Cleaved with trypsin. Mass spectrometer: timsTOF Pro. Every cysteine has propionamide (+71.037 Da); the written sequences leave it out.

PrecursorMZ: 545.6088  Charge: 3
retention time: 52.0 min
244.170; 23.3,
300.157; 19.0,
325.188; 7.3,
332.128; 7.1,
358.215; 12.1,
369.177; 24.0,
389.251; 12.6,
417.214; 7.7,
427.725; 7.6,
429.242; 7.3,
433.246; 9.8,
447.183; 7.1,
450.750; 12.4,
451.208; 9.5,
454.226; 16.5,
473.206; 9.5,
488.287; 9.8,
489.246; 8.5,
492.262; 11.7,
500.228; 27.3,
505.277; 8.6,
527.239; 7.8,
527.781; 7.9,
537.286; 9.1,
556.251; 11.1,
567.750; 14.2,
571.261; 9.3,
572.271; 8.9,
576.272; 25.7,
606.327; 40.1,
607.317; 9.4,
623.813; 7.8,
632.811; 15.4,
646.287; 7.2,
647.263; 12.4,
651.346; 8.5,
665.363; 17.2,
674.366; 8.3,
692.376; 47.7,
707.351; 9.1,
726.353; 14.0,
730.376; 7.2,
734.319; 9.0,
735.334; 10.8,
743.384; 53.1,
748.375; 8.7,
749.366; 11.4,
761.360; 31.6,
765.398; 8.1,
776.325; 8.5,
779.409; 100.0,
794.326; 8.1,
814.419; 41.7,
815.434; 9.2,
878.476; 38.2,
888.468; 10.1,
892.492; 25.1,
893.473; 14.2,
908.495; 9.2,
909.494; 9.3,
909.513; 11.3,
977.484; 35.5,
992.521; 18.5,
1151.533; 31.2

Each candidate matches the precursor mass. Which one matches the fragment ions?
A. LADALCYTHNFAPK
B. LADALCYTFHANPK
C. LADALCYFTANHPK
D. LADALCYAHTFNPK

D, which is LADALCYAHTFNPK. Count of matched b and y ions: 9 for A, 11 for B, 9 for C and 13 for D.

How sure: high, 99%
Assignments:
244.170	y2 +PK
358.215	y3 +N
505.277	y4 +F
606.327	y5 +T
743.384	y6 +H
814.419	y7 +A
977.484	y8 +Y
489.246	y8++
1151.533	y9 +C
576.272	y9++
632.811	y10++ +L
761.360	y13++ +ADA
300.157	b3 +LAD
726.353	y6-NH3
567.750	y9-NH3++
623.813	y10-H2O++
500.228	internal-HTFN